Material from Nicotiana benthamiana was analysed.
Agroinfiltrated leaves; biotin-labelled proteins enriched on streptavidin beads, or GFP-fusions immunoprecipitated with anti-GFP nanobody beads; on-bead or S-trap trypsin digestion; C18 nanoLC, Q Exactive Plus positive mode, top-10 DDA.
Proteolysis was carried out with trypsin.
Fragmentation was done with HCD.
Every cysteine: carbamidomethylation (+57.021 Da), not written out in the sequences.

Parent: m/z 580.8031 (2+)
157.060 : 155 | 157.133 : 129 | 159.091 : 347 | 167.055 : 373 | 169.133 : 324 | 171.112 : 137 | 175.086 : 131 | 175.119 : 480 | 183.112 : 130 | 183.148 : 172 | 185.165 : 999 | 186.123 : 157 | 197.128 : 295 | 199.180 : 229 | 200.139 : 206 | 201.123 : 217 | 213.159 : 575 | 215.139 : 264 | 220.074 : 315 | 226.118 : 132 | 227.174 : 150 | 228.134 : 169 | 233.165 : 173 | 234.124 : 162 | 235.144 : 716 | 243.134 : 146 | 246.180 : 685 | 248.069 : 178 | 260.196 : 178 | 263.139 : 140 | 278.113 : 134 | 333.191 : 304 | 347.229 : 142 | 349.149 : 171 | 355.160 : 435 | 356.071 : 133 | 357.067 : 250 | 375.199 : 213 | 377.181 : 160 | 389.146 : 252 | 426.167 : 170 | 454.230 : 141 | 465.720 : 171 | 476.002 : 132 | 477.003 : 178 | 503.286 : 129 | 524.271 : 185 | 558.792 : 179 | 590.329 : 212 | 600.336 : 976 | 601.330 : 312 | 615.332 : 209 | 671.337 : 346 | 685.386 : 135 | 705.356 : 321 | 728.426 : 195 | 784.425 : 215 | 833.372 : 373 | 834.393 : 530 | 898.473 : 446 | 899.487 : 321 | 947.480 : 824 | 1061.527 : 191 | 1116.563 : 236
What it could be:
* VYNLFYDVK	very high, 99%
Formula: C57H81N11O15
Theoretical neutral mass: 1159.5914 Da
Bond coverage: 6 of 8
Measured neutral mass: 1159.592 Da
Order not shown by the fragments: Y6-D7, V8-K9
Peak annotations: a2 (235.144); y2 (246.180); b2 (263.139); b3 (377.181); y4 (524.271); y5 (671.337); y6 (784.425); y7 (898.473); y8 (1061.527)
Probable co-eluting peptide: LVLEDGSIWK [z=2] - b2 (213.159); y2 (333.191); y5 (590.329); y6 (705.356); y7 (834.393); y8 (947.480)